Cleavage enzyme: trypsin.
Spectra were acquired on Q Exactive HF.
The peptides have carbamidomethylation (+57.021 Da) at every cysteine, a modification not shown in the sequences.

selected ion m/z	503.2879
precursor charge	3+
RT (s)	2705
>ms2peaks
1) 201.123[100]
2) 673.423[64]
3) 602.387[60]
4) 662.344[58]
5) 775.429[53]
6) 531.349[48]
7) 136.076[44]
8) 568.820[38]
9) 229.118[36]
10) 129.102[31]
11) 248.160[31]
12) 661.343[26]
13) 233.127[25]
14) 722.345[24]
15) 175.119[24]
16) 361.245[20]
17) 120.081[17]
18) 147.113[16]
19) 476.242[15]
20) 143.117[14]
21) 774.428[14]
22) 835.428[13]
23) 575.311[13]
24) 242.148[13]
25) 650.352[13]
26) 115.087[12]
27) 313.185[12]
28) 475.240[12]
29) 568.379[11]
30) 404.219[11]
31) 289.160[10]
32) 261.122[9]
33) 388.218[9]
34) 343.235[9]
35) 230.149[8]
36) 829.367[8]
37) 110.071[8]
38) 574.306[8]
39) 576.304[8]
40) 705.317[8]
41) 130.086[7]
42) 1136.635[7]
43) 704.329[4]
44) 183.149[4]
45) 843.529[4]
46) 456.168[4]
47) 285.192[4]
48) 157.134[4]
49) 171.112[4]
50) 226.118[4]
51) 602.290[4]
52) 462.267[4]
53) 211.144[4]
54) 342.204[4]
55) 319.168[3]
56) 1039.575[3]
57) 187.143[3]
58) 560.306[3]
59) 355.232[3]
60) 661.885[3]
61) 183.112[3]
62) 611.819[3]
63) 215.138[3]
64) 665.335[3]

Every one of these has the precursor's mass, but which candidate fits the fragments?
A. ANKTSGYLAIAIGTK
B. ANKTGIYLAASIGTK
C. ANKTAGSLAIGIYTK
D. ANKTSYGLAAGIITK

ANKTSYGLAAGIITK (D). Matched ions (b and y): 7 for A, 4 for B, 3 for C and 11 for D.

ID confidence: confident
Annotated peaks: 147.11 -> y1 +K, 248.16 -> y2 +T, 361.25 -> y3 +I, 531.35 -> y5 +GI, 602.39 -> y6 +A, 673.42 -> y7 +A, 843.53 -> y9 +GL, 661.89 -> y13(2+), 722.35 -> b7, 835.43 -> b8 +L, 574.31 -> b12(2+), 129.10 -> y1-H2O, 130.09 -> y1-NH3, 230.15 -> y2-H2O, 343.24 -> y3-H2O, 704.33 -> b7-H2O, 705.32 -> b7-NH3, 242.15 -> int(GLA), 313.19 -> int(GLAA), 355.23 -> int(AGII), 136.08 -> imm. Y
Likely interfering peptide: DILSVYHR (2+, m/z 501.77): 175.12 -> y1, 229.12 -> b2, 342.20 -> b3, 475.24 -> y3, 661.34 -> y5, 774.43 -> y6